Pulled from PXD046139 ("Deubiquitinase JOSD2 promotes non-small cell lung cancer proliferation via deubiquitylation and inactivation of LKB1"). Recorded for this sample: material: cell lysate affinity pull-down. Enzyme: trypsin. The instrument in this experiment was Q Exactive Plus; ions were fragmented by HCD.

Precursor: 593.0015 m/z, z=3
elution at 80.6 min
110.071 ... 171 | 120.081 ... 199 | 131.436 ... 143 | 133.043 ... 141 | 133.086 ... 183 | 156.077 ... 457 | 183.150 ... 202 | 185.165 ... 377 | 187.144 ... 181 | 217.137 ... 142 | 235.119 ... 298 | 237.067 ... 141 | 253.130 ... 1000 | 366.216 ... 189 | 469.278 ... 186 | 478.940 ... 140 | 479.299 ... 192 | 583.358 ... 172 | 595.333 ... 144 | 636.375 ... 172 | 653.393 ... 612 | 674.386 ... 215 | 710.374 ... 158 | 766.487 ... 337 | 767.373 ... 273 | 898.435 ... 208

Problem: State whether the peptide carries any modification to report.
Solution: Yes. Modification(s): carbamidomethylation on C11.

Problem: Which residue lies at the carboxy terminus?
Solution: Histidine, written H.

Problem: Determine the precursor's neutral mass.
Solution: Taking the proton mass 1.00728 off the m/z and then multiplying by 3 gives 1775.983 Da.

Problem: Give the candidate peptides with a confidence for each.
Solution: IVQQIAILMGC(cam)AILPH
Reliability: 0.99
Alternative assignments: n/a

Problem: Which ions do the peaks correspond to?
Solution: {"H immonium": 110.071, "C(cam) immonium": 133.043, "y1": 156.077, "a2": 185.165, "y2-H2O": 235.119, "y2": 253.130, "y3": 366.216, "b4": 469.278, "y4": 479.299, "b6-NH3": 636.375, "b6": 653.393, "y6": 710.374, "b7": 766.487, "y8": 898.435}

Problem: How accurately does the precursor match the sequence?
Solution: The expected m/z is 593.0003, making the error +2.1 ppm.

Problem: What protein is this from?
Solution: Splicing factor 3B subunit 1 (SF3B1, O75533), residues 667 to 682.

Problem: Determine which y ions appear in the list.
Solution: y1, y2, y3, y4, y6 and y8.